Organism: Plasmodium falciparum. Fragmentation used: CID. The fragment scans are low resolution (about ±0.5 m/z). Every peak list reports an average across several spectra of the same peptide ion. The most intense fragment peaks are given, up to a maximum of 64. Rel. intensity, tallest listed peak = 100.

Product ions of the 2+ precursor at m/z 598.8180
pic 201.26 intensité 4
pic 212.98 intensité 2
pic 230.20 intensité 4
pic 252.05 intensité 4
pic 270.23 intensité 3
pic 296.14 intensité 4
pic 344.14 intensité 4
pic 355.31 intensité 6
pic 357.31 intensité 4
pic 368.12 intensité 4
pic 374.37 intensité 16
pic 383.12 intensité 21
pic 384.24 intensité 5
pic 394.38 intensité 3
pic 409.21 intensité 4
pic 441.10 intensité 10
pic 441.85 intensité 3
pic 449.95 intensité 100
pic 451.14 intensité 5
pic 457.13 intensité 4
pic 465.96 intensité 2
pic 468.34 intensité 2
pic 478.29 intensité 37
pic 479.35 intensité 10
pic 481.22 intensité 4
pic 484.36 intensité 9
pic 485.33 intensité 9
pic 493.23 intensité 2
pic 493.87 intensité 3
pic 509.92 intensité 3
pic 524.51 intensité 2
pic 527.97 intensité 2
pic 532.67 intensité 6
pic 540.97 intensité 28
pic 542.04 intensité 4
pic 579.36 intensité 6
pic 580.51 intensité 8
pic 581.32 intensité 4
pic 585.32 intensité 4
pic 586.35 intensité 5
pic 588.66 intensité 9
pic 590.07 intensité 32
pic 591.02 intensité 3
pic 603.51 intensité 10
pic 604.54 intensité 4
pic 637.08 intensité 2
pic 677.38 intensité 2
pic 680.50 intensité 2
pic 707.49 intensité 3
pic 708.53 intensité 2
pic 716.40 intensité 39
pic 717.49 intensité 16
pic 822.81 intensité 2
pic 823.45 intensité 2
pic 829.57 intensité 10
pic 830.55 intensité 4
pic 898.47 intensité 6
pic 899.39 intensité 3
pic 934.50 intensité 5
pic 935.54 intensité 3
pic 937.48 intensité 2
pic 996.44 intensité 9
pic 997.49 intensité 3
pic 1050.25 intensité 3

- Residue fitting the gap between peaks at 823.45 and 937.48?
  A difference of 114.03 is observed; it matches asparagine (N), residue mass 114.04.

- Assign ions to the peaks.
  m/z 374.37: y3+ +NIK
m/z 603.51: y5+ +TQ
m/z 716.40: y6+ +I
m/z 829.57: y7+ +L
m/z 996.44: y8+ +S(ph)
m/z 201.26: b2+ +LS
m/z 368.12: b3+ +S(ph)
m/z 481.22: b4+ +L
m/z 823.45: b7+ +ITQ
m/z 937.48: b8+ +N
m/z 357.31: y3-NH3+
m/z 484.36: y4-H2O+
m/z 585.32: y5-H2O+
m/z 586.35: y5-NH3+
m/z 898.47: y8-H3PO4+
m/z 449.95: y8-H3PO4++
m/z 270.23: b3-H3PO4+
m/z 383.12: b4-H3PO4+
m/z 677.38: b6-H2O+
m/z 590.07: prec-H2O++
m/z 384.24: b4-H3PO4+ isotope
m/z 604.54: y5+ isotope
m/z 717.49: y6+ isotope
m/z 830.55: y7+ isotope
m/z 899.39: y8-H3PO4+ isotope
m/z 997.49: y8+ isotope

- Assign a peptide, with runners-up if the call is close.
  LSS(ph)LITQNIK
Match confidence: very likely, 95%

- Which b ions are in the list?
  b2, b3, b4, b7 and b8.

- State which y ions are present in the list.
  y3, y5, y6, y7 and y8.

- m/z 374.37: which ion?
  m/z 374.37 represents y3+, namely the last 3 residues (NIK), charge 1+.

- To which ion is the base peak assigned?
  m/z 449.95 is assigned as y8-H3PO4++, that is, the last 8 residues (SLITQNIK), charge 2+ after loss of phosphoric acid.